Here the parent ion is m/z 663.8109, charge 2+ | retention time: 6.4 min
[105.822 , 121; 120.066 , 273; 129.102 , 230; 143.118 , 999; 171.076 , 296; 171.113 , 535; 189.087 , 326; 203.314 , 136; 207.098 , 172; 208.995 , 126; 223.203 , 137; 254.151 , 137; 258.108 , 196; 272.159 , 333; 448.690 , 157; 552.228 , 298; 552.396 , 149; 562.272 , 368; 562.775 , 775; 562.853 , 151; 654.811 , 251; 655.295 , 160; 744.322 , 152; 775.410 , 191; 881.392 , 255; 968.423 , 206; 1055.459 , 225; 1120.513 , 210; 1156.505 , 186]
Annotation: y1+ (120.066) | y2+ (207.098) | y7+ (552.228) | y9+ (881.392) | y10+ (968.423) | y11+ (1055.459) | y12+ (1156.505) | b2+ (171.113) | b3+ (272.159) | b7+ (775.410) | b12+ (1120.513) | y2-H2O+ (189.087) | b3-H2O+ (254.151) | a2+ (143.118) | p-H2O++ (654.811) | p-NH3++ (655.295)
Putative peptide: GITSSSK(+114.04)GGGSSST, near certain, 99%
Modified residues: a diglycine remnant of ubiquitin on K7; Matched intensity: 61%; Backbone bonds with an ion: 7 of 13; From protein: Protein C2-DOMAIN ABA-RELATED 10 (CAR10, Q9ZVF1)

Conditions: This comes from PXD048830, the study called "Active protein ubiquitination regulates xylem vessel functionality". The biological source of the sample is Arabidopsis thaliana. Recorded for this sample: material: seedling; treatment: dexamethasone (DEX); dose: 10 uM; time: 6 h; medium: Murashige and Skoog medium; extract: ubiquitin remnant (K-ε-GG) peptide immunoprecipitation. The peptides result from digestion with trypsin. Spectra were recorded on Q Exactive Plus using HCD fragmentation.